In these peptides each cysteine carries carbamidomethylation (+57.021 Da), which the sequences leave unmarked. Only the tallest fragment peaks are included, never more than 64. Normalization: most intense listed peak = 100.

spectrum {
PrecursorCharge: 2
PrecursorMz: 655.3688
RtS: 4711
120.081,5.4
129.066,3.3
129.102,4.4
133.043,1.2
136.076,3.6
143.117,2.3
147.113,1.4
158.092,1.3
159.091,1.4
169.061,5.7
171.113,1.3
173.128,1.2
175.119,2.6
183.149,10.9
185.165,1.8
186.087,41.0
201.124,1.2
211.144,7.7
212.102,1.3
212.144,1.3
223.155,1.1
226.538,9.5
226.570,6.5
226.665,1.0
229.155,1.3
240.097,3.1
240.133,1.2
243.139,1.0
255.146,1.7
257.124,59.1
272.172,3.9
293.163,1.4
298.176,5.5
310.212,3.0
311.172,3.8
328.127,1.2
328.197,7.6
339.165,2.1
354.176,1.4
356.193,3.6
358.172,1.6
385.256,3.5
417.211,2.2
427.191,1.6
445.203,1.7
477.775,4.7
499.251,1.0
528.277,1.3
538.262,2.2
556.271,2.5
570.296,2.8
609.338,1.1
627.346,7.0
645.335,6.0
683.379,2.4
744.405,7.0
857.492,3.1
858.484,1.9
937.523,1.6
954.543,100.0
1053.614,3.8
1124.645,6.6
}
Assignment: GQAVPLVMELPR
How sure: 99%
Could also be: -
Formula: C58H100N16O16S
Monoisotopic mass: 1308.7224 Da
Share of listed intensity explained: 78%
From protein: Ferrous iron transport protein B (feoB, A0ABX5QQC4)
Protein's organism: Fervidobacterium changbaicum
Order not shown by the fragments: G1-Q2, M8-E9
What each peak is: 954.54 [y8], 257.12 [b3], 186.09 [b2], 183.15 [PL-CO internal], 211.14 [PL internal], 328.20 [a4], 744.41 [y6], 1124.65 [y10], 645.34 [y5], 169.06 [b2-NH3], 477.78 [y8²⁺], 272.17 [y2], 1053.61 [y9], 356.19 [b4], 385.26 [y3], 240.10 [b3-NH3], 857.49 [y7], 310.21 [VPL internal], 570.30 [PLVME internal], 175.12 [y1], 683.38 [PLVMEL internal], 143.12 [AV-CO internal], 339.17 [b4-NH3], 255.15 [y2-NH3], 937.52 [y8-NH3], 158.09 [a2], 171.11 [AV internal]

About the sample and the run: Origin (species): Fervidobacterium changbaicum. Conditions of this sample: strain: CBS-1; genome: CP026721. The digesting enzyme was trypsin. The instrument used was Orbitrap Exploris 480.